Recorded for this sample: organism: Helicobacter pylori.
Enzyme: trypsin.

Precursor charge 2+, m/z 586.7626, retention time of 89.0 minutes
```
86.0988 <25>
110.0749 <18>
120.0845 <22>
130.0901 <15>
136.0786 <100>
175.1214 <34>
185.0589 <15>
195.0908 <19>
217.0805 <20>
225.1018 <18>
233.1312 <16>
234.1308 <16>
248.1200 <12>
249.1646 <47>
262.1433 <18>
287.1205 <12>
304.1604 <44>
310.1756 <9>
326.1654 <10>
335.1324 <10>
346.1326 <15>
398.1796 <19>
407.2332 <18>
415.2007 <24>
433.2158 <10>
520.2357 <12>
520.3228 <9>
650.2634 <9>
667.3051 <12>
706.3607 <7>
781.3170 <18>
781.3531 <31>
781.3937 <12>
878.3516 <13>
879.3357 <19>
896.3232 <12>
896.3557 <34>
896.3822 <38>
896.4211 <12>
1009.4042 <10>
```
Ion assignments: 86.0988 -> imm(L/I), 136.0786 -> imm(Y), 175.1214 -> y1, 217.0805 -> internal SE, 249.1646 -> a2, 304.1604 -> y2, 415.2007 -> y3-H2O, 520.2357 -> y4, 667.3051 -> y5, 781.3531 -> y6, 878.3516 -> y7-H2O, 879.3357 -> y7-NH3, 896.3822 -> y7
Ranked matches:
1. YLDNFSEER 99%
Modified residues: none
Chemical formula: C51H73N13O19
Calculated mass: 1171.5146 Da
Precursor mass error: -3.3 ppm
Explained intensity: 51%
From protein: Protein translocase subunit SecA (secA, O25475)
Position in protein: 799-807
Protein's organism: Helicobacter pylori
Precursor neutral mass: 1171.511 Da
Stretches of unproven order: Y1-L2, S6-E7